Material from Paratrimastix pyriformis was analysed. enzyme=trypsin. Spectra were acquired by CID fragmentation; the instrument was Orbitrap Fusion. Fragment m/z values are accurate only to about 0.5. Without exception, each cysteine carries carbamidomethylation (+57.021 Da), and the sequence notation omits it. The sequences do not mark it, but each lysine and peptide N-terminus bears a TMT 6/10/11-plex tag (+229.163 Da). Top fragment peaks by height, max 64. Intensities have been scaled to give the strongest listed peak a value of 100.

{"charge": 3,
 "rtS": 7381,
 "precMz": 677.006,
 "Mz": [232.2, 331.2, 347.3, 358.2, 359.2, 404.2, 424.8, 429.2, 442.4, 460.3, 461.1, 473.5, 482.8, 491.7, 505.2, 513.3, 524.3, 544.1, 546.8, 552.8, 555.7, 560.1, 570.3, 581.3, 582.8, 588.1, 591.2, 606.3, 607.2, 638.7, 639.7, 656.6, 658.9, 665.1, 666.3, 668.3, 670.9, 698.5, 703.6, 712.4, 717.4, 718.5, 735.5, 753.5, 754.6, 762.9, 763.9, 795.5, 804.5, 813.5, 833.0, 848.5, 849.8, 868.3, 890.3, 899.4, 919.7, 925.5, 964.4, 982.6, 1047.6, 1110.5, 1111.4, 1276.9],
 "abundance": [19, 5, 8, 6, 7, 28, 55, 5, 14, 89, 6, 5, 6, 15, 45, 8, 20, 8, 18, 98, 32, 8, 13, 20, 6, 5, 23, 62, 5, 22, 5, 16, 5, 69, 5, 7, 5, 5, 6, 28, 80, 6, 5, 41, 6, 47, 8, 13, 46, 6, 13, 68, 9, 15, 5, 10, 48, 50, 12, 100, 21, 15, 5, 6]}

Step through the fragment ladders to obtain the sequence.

With m/z 677.006 and charge 3+, the precursor has a neutral mass of 2027.996 Da.

y ladder from the C-terminus, baseline water + proton = 19.018:
y2 232.2: +213.2 = a gap that could be G + R, or N + V
y3 347.3: +115.1 = D
y4 404.2: +56.9 = G
y5 505.2: +101.0 = T
y6 606.3: +101.1 = T
y7 753.5: +147.2 = F
y8 868.3: +114.8 = D
y9 925.5: +57.2 = G
y10 982.6: +57.1 = G
y11 1110.5: +127.9 = Q
Step from the final y ion to the whole peptide (MH+): 918.5 = unidentified residues

b ladder, read from the N-terminal end, beginning with a proton (1.007):
b2 442.4: +441.4 = a gap that could be D + P, or L/I + V, after taking off the terminal +229.16
b3 513.3: +70.9 = A
b4 570.3: +57.0 = G
b5 717.4: +147.1 = F
b6 848.5: +131.1 = M
b7 919.7: +71.2 = A
b8 1047.6: +127.9 = Q

Sequence with mass gaps: (441.4 Da)AGFMAQGGDFTTGD(213.2 Da).

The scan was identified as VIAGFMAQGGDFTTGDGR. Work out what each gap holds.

- [+229.1629]-VI: calculated 441.315, observed 441.4
- GR: calculated 213.123, observed 213.2
Calculated mass 2027.994 Da; observed 2027.996 Da.

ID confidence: 0.99
Fragment matches: y2 232.2; y3 347.3; y4 404.2; b6^2 424.8; b2 442.4; b7^2 460.3; y10-H2O^2 482.8; y10^2 491.7; y5 505.2; b3 513.3; b8^2 524.3; y11-H2O^2 546.8; b9^2 552.8; y11^2 555.7; b4 570.3; b10^2 581.3; y12^2 591.2; y6 606.3; y6 M+1 607.2; b11^2 638.7; y13^2 656.6; b12^2 712.4; b5 717.4; b5 M+1 718.5; y7-H2O 735.5; y7 753.5; y7 M+1 754.6; b13^2 762.9; b14-H2O^2 804.5; b14^2 813.5; b15-H2O^2 833.0; b6 848.5; y8 868.3; b16^2 899.4; b7 919.7; y9 925.5; y10 982.6; b8 1047.6; y11 1110.5; y11 M+1 1111.4